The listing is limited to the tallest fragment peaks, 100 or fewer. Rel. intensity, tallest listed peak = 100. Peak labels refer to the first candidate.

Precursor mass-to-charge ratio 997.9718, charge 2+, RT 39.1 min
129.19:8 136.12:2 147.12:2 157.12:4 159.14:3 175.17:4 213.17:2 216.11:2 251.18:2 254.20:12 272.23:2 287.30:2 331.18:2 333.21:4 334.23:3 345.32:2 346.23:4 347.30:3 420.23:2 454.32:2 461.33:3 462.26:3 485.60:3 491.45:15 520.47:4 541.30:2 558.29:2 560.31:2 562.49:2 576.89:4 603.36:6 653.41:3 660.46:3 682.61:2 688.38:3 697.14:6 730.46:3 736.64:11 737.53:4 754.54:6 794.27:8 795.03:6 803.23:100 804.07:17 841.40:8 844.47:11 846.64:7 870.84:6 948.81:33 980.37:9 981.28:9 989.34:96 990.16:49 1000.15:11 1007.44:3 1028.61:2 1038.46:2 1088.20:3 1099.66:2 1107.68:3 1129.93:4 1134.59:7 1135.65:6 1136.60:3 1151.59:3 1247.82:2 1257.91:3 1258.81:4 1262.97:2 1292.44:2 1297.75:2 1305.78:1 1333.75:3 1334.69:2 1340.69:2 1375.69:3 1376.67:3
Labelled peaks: 129.19 is a1 | 136.12 is imm Y | 159.14 is imm W | 254.20 is b2 | 603.36 is y5 | 660.46 is b5 | 736.64 is b13-H2O^2 | 803.23 is b14^2 | 844.47 is y8 | 989.34 is precursor-H2O^2 | 1007.44 is y9 | 1134.59 is b9-NH3 | 1151.59 is b9 | 1305.78 is b11 | 1375.69 is b12-NH3 | 1376.67 is b12-NH3 isotope
Proposed peptide: RPSYRAEQYPGSPDSWV - 0.99
Modifications: none
Elemental formula: C89H127N25O28
Mass error: +0.4 ppm
Source protein: Plakophilin-4 (Pkp4, Q68FH0)
Protein positions: 1174-1190
Protein's organism: Mus musculus

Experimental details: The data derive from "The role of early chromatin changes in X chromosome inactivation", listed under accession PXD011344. The sample was obtained from Mus musculus. The study examines the order of chromatin and transcription changes during X chromosome loss of activity, induced by doxycycline-driven Xist expression in female mouse embryonic stem cells. To find HDAC3 interaction partners, anti-FLAG immunoprecipitations from endogenously 3xFLAG-tagged HDAC3 cells were compared with untagged parental cells by label-free mass spectrometry, in five replicates each. The sample: strain: TX1072 female embryonic stem cell line or derived clone; material: embryonic stem cell nuclear extract; extract: anti-FLAG immunoprecipitation, on-bead digest. Protein digestion was performed with trypsin. Instrument used: Orbitrap Fusion. Fragmentation used: HCD. Low-resolution MS/MS; allow 0.5 m/z on fragment masses.